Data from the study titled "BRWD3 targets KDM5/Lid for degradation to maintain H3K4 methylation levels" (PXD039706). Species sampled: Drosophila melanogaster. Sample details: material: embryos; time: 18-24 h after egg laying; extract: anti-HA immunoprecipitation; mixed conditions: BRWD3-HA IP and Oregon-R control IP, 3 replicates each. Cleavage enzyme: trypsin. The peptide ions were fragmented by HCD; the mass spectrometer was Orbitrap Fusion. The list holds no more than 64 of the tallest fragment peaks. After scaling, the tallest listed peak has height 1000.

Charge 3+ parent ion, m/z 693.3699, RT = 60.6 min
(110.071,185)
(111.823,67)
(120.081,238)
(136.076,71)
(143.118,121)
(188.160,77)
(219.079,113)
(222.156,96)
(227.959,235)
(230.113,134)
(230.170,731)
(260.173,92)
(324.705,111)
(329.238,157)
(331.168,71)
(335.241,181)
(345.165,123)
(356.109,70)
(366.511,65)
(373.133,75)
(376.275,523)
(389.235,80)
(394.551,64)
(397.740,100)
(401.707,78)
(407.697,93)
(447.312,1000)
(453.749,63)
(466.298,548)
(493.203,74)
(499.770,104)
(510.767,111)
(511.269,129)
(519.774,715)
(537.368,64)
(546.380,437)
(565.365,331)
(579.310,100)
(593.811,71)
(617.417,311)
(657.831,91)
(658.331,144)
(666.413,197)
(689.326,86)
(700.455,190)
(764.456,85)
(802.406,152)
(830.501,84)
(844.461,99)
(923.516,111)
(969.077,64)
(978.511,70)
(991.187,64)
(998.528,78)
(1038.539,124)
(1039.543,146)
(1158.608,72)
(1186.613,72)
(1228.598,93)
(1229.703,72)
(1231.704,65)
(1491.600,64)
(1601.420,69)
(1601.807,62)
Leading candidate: [+229.1629]-VHVTQEDFEM[+15.9949]AVAK[+229.1629] - 0.99
Modifications: a TMT 6/10/11-plex tag on the N-terminus, oxidation on M10 and a TMT 6/10/11-plex tag on K14
Bond coverage: 12 of 13
Observed mass: 2077.088 Da
Fragment matches: 110.071 [immonium H]; 120.081 [immonium F]; 219.079 [internal M[+15.9949]A]; 230.113 [internal TQ]; 230.170 [whole tag]; 324.705 [b4-H2O++]; 329.238 [b1]; 373.133 [internal QED]; 376.275 [y1]; 397.740 [b5++]; 447.312 [y2]; 453.749 [b6-NH3++]; 466.298 [b2]; 510.767 [b7-H2O++]; 511.269 [b7-H2O++ iso1]; 519.774 [b7++]; 537.368 [a3]; 546.380 [y3]; 565.365 [b3]; 617.417 [y4]; 657.831 [b9++]; 658.331 [b9++ iso1]; 666.413 [b4]; 700.455 [y5-CH4SO]; 764.456 [y5]; 923.516 [b6]; 1038.539 [b7]; 1039.543 [b7 iso1]